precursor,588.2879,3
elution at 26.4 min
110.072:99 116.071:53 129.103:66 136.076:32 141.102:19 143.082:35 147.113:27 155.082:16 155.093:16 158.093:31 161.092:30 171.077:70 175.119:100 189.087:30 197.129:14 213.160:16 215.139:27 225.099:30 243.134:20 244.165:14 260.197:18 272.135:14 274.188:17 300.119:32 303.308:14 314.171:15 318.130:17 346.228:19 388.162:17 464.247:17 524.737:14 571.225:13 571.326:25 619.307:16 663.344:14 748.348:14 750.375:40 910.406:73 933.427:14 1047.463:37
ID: STEIATIHC(+57.02)SAQTTSR, probability 0.99
PTMs: carbamidomethylation on C9; Formula: C70H119N23O28S; Precursor error: +5.8 ppm; Explained intensity: 56%; Protein match: Cytoplasmic dynein 2 heavy chain 1 (Dync2h1, Q45VK7); Protein positions: 2310-2325; Protein's organism: Mus musculus; Residues the ladder does not order: S1-T2, I4-I7, A11-Q12, T13-S15
Fragment ions:
110.072 → imm(H)
158.093 → y1-NH3
161.092 → a2
171.077 → b2-H2O
175.119 → y1
189.087 → b2
197.129 → int. TI-H2O
215.139 → int. TI
243.134 → int. EI
300.119 → b3-H2O
314.171 → int. EIA
318.130 → b3
464.247 → y4
663.344 → y6
750.375 → y7
910.406 → y8
1047.463 → y9
Looks chimeric with: SHYSNIEANESEEVR [z=3] - b2 225.099, y2 274.188, b3 388.162, y5 619.307, y6 748.348, y8 933.427

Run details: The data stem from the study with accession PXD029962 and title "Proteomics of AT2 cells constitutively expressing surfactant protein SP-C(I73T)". Origin (species): Mus musculus. Experimental condition: strain: C57BL/6J; material: isolated lung alveolar type 2 cells; genotype: wild type (WT/CreERT). The proteins were cleaved with trypsin. MS instrument: Q Exactive HF | fragmentation: HCD.